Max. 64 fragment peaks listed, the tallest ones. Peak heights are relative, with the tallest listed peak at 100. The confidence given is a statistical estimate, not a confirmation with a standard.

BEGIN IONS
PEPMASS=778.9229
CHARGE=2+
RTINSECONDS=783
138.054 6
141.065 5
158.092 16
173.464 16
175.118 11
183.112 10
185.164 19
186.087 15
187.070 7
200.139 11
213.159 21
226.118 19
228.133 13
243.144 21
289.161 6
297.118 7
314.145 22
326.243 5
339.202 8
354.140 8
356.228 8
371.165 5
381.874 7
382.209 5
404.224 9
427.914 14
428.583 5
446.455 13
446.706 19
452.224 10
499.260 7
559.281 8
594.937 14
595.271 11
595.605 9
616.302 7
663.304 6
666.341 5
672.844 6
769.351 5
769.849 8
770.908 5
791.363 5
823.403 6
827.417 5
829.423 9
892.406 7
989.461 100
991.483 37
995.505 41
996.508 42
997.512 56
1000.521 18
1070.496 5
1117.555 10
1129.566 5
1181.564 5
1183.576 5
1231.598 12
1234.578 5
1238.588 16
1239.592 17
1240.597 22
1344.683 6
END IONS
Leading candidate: LVINKPTQGSDSAAR
Reliability: secure, 99%
Could also be: none close
PTMs: none | Error: -0.4 ppm
Peak identities: 158.092 y1-NH3; 175.118 y1; 185.164 a2; 213.159 b2; 326.243 b3; 356.228 internal INK; 404.224 y4; 446.706 y9++; 559.281 y11++; 616.302 y12++; 663.304 y7; 672.844 y13++; 791.363 y8; 892.406 y9; 989.461 y10; 1117.555 y11; 1231.598 y12; 1344.683 y13

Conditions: Mouse cecal microbial communities were incubated anaerobically in diluted medium with inulin, either unlabeled or uniformly 13C-labeled, to trace substrate assimilation into proteins by proteomic stable isotope probing. Samples were taken over a 24-hour time course (0–24 h) with biological replicates and analysed by label-free metaproteomics. The protease here was trypsin. Mass spectrometer: Orbitrap Fusion. Fragmentation method: HCD.